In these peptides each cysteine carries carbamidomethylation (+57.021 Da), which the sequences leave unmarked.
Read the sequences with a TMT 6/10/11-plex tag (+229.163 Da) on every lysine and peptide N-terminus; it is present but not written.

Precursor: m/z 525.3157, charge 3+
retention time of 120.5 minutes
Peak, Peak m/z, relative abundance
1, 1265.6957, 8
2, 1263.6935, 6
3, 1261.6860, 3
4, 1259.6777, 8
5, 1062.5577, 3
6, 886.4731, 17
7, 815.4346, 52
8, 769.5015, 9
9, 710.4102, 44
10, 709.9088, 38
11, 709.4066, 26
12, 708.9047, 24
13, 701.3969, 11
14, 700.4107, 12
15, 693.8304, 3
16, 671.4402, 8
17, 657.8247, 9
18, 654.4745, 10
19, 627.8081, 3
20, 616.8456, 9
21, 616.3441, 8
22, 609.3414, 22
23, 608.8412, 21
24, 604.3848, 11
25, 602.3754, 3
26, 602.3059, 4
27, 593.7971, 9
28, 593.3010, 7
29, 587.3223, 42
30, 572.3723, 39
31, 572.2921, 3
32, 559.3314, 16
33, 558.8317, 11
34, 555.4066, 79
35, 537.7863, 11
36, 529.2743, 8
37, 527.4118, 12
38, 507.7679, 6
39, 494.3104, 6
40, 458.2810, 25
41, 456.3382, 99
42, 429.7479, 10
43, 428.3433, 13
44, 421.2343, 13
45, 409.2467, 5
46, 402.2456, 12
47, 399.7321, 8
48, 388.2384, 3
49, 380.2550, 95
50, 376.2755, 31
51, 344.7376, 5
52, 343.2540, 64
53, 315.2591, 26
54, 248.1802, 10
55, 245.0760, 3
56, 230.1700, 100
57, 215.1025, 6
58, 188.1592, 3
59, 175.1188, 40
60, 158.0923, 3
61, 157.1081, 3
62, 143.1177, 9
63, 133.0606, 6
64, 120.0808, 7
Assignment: IDEIDAVGRK
Probability: 0.99
Monoisotopic mass: 1572.9241 Da
Intensity explained: 46%
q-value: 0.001
Source protein: Mitochondrial inner membrane m-AAA protease component AFG3L2 (AFG3L2, Q9Y4W6)
Location: 406-415
Species: Homo sapiens
Neutral mass: 1572.925 Da
Termini: one end was not made by the enzyme
Residues whose order the peaks leave open: V7-R9
Ions assigned:
m/z 230.1700: whole tag
m/z 380.2550: y(5)++
m/z 343.2540: b(1)
m/z 815.4346: b(5)
m/z 587.3223: b(3)
m/z 572.3723: y(3)-NH3
m/z 376.2755: y(1)
m/z 315.2591: a(1)
m/z 458.2810: b(2)
m/z 886.4731: b(6)
m/z 559.3314: a(3)
m/z 700.4107: b(4)
m/z 558.8317: y(8)++
m/z 616.8456: y(9)++ isotope
m/z 671.4402: y(4)-NH3
m/z 616.3441: y(9)++
m/z 494.3104: y(7)++
m/z 344.7376: y(4)++

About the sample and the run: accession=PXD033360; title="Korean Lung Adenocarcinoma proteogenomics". The sample is from Homo sapiens. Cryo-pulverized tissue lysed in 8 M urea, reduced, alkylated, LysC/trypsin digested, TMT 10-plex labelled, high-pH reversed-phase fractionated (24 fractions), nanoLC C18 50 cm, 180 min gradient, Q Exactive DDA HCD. Sample conditions: material: lung tissue; clinical group: never-smoker lung adenocarcinoma without EGFR or ALK alteration; extract: tryptic peptides, high-pH reversed-phase fraction, global proteome; fraction: 10. Protease used: trypsin. Mass spectrometer: Q Exactive. Fragmentation method: HCD.